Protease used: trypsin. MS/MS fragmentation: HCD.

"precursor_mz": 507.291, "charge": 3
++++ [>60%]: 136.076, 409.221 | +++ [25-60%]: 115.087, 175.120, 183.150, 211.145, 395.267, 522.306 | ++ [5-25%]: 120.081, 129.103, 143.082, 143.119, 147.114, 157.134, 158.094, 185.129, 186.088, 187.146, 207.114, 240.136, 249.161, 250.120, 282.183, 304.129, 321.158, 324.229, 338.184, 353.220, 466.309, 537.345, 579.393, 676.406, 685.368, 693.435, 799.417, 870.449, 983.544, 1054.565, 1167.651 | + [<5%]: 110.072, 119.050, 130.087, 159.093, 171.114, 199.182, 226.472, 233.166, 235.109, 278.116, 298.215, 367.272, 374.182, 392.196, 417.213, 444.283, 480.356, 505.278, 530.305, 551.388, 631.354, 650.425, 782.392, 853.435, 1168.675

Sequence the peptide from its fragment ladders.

Precursor record: m/z 507.291 | charge 3+ | neutral mass 1518.851 Da.

y ions: C-terminus first, starting mass water plus a proton (19.018):
y1 175.120: +156.102 = R
y2 338.184: +163.064 = Y
y3 409.221: +71.037 = A
y4 522.306: +113.085 = L/I
y5 685.368: +163.062 = Y
y6 799.417: +114.049 = N
y7 870.449: +71.032 = A
y8 983.544: +113.095 = L/I
y9 1054.565: +71.021 = A
y10 1167.651: +113.086 = L/I
Intact peptide (MH+) less the final y ion: 352.21 = an unresolved gap

Beginning at a proton (1.007), read the b ions from the N-terminus:
b2 143.082: +142.075 = tentatively A + A
b3 240.136: +97.054 = P
b4 353.220: +113.084 = L/I
b5 466.309: +113.089 = L/I
b6 537.345: +71.036 = A
b7 650.425: +113.080 = L/I

So far the sequence reads {142.075}PLLALANYLAYR, with masses in place of the unread parts. I and L are not distinguished.

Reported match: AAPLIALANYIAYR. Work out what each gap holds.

The gap of 142.075 is AA, calculated 142.074.
Its calculated mass is 1518.856 Da, and the precursor gives 1518.851.

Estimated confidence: 99%
Identified fragments:
175.120 → y1
338.184 → y2
409.221 → y3
522.306 → y4
685.368 → y5
799.417 → y6
870.449 → y7
983.544 → y8
1054.565 → y9
1167.651 → y10
143.082 → b2
240.136 → b3
353.220 → b4
466.309 → b5
537.345 → b6
650.425 → b7
158.094 → y1-NH3
321.158 → y2-NH3
392.196 → y3-NH3
505.278 → y4-NH3
782.392 → y6-NH3
853.435 → y7-NH3
115.087 → a2
157.134 → internal IA-CO
183.150 → internal PL-CO
185.129 → internal IA
186.088 → internal AN
207.114 → internal AY-CO
211.145 → internal PL
235.109 → internal AY
250.120 → internal NY-CO
278.116 → internal NY
282.183 → internal APL
298.215 → internal LIA
324.229 → internal PLI
395.267 → internal APLI
579.393 → internal PLIALA
136.076 → imm. Y